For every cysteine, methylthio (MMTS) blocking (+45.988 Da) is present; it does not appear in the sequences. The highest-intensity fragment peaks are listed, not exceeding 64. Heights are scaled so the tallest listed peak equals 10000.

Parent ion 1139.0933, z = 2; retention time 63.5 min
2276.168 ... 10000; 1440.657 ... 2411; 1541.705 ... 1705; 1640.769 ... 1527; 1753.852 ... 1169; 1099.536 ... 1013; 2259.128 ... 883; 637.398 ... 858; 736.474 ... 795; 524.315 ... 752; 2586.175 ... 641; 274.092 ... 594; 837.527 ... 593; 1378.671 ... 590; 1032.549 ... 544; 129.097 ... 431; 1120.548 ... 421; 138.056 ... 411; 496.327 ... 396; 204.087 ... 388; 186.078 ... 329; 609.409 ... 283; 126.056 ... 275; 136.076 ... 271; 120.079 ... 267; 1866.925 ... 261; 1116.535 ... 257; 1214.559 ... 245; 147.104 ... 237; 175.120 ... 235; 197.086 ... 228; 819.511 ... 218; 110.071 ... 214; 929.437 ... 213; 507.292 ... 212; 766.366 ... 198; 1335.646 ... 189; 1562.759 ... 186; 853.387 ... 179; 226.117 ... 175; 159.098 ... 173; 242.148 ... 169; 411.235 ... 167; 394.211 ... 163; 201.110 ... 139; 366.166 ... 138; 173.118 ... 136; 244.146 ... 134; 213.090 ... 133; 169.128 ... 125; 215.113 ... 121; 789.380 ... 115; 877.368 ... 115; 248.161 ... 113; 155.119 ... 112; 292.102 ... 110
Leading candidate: (+26)-KGAQIIVTPEDGIYGWSFNR, 75%; alternatively another sequence or form, 25%
Neutral mass: 2276.172 Da
Peak identities: {"imm. F": 120.079, "imm. Y": 136.076, "b1": 155.119, "y1": 175.120, "b4-NH3": 394.211, "b4": 411.235, "a5": 496.327, "b5-NH3": 507.292, "b5": 524.315, "a6": 609.409, "b6": 637.398, "b7": 736.474, "y6": 766.366, "b8-H2O": 819.511, "b8": 837.527, "y7": 929.437, "y9": 1099.536, "y10": 1214.559, "y12": 1440.657, "y13": 1541.705, "y14": 1640.769, "y15": 1753.852, "y16": 1866.925}

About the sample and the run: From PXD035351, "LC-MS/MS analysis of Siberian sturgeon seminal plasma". Sample: Acipenser baerii. Sample details: material: seminal plasma; treatment: LH-RH injection. The proteins underwent trypsin digestion. The measurements were made on Orbitrap Exploris 480.